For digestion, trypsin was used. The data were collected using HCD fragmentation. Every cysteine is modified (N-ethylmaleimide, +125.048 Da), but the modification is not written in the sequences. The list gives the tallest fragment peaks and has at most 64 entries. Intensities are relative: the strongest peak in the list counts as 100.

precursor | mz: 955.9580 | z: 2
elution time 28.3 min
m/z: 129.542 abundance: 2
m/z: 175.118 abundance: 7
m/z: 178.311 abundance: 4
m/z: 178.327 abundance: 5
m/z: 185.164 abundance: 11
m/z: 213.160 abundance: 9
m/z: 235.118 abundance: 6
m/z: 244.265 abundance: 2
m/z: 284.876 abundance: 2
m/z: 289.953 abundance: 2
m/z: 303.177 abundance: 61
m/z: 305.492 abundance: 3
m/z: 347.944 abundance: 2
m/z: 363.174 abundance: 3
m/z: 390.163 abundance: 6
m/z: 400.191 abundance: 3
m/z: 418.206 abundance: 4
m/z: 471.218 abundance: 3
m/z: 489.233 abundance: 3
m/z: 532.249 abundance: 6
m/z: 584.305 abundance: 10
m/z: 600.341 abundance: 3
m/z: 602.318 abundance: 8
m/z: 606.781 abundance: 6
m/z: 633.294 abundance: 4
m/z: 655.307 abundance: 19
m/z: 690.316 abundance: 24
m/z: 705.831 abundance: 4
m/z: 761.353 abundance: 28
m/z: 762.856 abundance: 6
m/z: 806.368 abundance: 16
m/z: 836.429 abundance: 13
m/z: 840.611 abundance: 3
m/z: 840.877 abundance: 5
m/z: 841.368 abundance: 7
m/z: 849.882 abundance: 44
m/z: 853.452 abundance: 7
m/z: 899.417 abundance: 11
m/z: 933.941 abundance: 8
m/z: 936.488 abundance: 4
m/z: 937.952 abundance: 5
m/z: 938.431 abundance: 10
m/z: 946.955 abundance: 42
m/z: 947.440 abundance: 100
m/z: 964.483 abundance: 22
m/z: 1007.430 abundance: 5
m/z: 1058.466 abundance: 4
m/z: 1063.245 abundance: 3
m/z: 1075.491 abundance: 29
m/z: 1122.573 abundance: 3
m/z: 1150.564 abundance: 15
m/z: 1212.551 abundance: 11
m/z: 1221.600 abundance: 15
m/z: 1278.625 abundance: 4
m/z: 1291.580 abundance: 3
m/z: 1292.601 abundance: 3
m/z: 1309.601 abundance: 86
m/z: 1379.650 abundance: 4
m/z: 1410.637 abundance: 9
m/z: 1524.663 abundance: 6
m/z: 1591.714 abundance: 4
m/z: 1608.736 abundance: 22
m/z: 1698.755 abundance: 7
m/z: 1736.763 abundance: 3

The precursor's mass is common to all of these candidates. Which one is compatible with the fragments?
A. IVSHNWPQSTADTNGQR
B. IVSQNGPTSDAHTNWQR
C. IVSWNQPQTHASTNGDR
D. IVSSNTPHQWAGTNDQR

Best fit: D

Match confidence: 0.99
Matched peaks: 175.118 y1, 303.177 y2, 418.206 y3, 532.249 y4, 633.294 y5, 690.316 y6, 761.353 y7, 947.440 y8, 1075.491 y9, 1212.551 y10, 606.781 y10^2+, 1309.601 y11, 655.307 y11^2+, 1410.637 y12, 705.831 y12^2+, 762.856 y13^2+, 806.368 y14^2+, 1698.755 y15, 849.882 y15^2+, 899.417 y16^2+, 213.160 b2, 602.318 b6, 836.429 b8, 964.483 b9, 1150.564 b10, 1221.600 b11, 1278.625 b12, 1608.736 b15, 400.191 y3-H2O, 1058.466 y9-NH3, 1291.580 y11-H2O, 840.877 y15-H2O^2+, 841.368 y15-NH3^2+, 584.305 b6-H2O, 1591.714 b15-NH3, 185.164 a2, 936.488 a9, 1122.573 a10, 946.955 precursor-H2O^2+, 235.118 internal PH, 363.174 internal PHQ, 390.163 internal SSNT